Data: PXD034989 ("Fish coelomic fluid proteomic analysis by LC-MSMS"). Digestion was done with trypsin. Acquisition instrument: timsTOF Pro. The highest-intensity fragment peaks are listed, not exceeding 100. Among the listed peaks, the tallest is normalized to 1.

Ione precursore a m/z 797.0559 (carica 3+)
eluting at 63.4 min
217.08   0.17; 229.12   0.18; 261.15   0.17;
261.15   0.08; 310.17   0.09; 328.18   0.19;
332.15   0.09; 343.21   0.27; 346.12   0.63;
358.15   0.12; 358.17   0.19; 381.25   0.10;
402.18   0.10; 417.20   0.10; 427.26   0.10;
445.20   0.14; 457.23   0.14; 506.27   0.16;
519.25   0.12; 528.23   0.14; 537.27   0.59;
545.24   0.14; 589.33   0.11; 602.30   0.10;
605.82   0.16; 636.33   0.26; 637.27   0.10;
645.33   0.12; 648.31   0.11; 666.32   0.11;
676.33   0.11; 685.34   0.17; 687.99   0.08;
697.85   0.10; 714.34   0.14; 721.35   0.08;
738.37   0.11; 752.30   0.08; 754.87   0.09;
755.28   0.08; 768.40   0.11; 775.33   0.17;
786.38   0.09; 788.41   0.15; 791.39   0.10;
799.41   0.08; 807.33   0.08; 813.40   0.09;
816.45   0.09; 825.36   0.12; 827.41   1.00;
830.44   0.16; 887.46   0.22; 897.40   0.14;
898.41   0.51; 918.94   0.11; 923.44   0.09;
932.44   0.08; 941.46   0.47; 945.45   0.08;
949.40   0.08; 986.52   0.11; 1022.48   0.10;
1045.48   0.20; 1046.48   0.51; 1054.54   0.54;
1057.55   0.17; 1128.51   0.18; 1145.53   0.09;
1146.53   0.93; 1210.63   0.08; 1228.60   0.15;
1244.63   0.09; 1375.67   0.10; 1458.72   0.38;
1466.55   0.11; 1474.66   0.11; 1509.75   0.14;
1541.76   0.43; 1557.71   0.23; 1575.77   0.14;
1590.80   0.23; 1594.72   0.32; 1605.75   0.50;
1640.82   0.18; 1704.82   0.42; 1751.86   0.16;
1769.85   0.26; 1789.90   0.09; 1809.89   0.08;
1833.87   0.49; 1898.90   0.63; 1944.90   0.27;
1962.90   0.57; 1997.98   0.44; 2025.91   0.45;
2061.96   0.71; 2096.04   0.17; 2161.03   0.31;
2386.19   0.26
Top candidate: EVVVEEVM[+15.9949]M[+15.9949]TGVLNPSHYPAR
Confidence in the match: 0.99
Modified residues: oxidation on M8 and oxidation on M9
Mass error: +0.2 ppm
Backbone bonds with an ion: 13 of 20
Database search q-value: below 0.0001
Measured neutral mass: 2388.146 Da
Ions assigned: 229.12 -> b2, 310.17 -> b3-18, 328.18 -> b3, 343.21 -> y3, 427.26 -> b4, 457.23 -> internal-VVEE, 506.27 -> y4, 605.82 -> y11^2, 685.34 -> b6, 687.99 -> y18^3, 721.35 -> y13-17^2, 791.39 -> precursor-17^3, 827.41 -> y7, 923.44 -> y8-18, 941.46 -> y8, 1022.48 -> y18-18^2, 1054.54 -> y9, 1210.63 -> y11, 1458.72 -> y13, 1541.76 -> y14-64, 1605.75 -> y14, 1640.82 -> y15-64, 1704.82 -> y15, 1833.87 -> y16, 1898.90 -> y17-64, 1944.90 -> y17-18, 1962.90 -> y17, 1997.98 -> y18-64, 2061.96 -> y18, 2161.03 -> y19